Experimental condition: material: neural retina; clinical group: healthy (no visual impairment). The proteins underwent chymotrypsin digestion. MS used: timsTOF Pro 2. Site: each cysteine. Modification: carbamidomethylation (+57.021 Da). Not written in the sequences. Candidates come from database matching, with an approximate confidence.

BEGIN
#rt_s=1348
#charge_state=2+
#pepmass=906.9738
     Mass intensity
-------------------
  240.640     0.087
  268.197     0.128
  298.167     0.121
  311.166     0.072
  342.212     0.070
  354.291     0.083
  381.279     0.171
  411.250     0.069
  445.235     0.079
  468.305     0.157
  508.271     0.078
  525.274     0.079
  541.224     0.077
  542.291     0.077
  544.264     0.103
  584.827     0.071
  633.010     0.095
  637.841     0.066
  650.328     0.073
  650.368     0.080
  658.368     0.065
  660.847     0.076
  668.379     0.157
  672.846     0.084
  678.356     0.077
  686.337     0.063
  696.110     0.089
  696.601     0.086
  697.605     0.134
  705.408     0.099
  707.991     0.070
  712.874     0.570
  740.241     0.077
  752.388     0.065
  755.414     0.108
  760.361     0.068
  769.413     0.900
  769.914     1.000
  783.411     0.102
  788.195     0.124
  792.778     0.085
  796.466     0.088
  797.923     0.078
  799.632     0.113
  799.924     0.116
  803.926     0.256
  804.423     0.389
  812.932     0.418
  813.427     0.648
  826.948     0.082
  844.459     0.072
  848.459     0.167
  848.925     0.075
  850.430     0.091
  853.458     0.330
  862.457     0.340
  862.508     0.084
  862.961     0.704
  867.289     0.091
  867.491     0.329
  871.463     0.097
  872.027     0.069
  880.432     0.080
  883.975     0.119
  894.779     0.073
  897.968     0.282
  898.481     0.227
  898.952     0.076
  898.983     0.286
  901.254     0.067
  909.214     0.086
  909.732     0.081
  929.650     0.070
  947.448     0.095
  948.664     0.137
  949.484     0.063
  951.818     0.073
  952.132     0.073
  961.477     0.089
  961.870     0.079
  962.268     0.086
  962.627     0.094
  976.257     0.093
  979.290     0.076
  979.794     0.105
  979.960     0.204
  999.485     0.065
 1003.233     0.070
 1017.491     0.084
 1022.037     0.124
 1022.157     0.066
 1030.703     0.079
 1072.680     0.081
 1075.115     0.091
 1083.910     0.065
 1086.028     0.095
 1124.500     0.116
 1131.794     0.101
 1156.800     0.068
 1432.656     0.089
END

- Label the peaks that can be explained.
  783.411 -> y7; 1017.491 -> y9; 637.841 -> y11^2; 1432.656 -> y13; 871.463 -> y16^2; 468.305 -> b5; 668.379 -> b7; 796.466 -> b8; 867.491 -> b9; 712.874 -> b13^2; 769.413 -> b14^2; 812.932 -> b15^2; 862.457 -> b16^2; 999.485 -> y9-H2O; 862.961 -> y16-NH3^2; 650.368 -> b7-H2O; 803.926 -> b15-H2O^2; 804.423 -> b15-NH3^2; 853.458 -> b16-H2O^2; 897.968 -> precursor-H2O^2; 898.481 -> precursor-NH3^2; 769.914 -> b14^2 iso1; 813.427 -> b15^2 iso1; 898.983 -> precursor-NH3^2 iso1

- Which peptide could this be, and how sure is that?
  {"APVISAEKAYHEQLSVA": 0.99}

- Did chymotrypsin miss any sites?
  Count: 2. Location: after Y10 and L14.

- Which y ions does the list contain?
  y7, y9, y11, y13 and y16.